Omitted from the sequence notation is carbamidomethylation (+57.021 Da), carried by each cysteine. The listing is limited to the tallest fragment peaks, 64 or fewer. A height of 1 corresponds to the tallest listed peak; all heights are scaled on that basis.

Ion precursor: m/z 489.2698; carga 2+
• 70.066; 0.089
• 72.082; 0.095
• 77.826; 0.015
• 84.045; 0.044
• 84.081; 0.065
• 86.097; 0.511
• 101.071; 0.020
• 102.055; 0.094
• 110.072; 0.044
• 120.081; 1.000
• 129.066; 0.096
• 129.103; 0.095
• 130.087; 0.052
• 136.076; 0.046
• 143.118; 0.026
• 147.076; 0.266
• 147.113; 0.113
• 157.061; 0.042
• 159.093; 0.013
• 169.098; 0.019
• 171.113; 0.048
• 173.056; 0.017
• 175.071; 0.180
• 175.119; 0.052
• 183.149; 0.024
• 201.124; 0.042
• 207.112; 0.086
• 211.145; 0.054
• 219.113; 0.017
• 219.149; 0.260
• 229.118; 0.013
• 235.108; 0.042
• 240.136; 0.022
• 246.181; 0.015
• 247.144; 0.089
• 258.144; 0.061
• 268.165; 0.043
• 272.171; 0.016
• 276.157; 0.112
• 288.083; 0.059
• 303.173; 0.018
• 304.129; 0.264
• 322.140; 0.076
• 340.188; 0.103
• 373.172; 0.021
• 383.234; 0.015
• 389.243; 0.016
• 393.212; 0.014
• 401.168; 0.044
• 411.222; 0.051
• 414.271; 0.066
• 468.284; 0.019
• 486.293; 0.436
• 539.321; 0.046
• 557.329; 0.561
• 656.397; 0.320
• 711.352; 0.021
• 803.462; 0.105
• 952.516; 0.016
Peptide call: SSFVAPLEK (confidence 0.99)
Modifications: none
Chemical formula: C45H72N10O14
Theoretical neutral mass: 976.5229 Da
Cleavages seen: 7 of 8
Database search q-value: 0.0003
Protein: Pigment epithelium-derived factor (SERPINF1, P36955)
Residues: 152-160
Organism: Homo sapiens
Order taken from the database: none
Fragment matches:
- y1 +K, 147.11
- y2 +E, 276.16
- y3 +L, 389.24
- y4 +P, 486.29
- y5 +A, 557.33
- y6 +V, 656.40
- y7 +F, 803.46
- b2 +SS, 175.07
- b3 +F, 322.14
- y1-H2O, 129.10
- y1-NH3, 130.09
- y2-H2O, 258.14
- y4-H2O, 468.28
- y5-H2O, 539.32
- b2-H2O, 157.06
- b3-H2O, 304.13
- a2, 147.08
- int. VA-CO, 143.12
- int. AP, 169.10
- int. VA, 171.11
- int. PL-CO, 183.15
- int. SF-CO, 207.11
- int. PL, 211.15
- int. FV-CO, 219.15
- int. SF, 235.11
- int. FV, 247.14
- int. VAP, 268.17
- int. PLE, 340.19
- int. APLE, 411.22
- imm(P), 70.07
- imm(V), 72.08
- imm(E-H2O), 84.05
- imm(K-NH3), 84.08
- imm(L/I), 86.10
- imm(E), 102.06
- imm(F), 120.08

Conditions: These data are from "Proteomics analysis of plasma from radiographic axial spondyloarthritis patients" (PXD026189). Sampled organism(s): Homo sapiens. The sample: material: depleted plasma; treatment: adalimumab; clinical group: axial spondyloarthritis, non-responder. Proteolysis: trypsin. Mass spectrometer used: Q Exactive HF.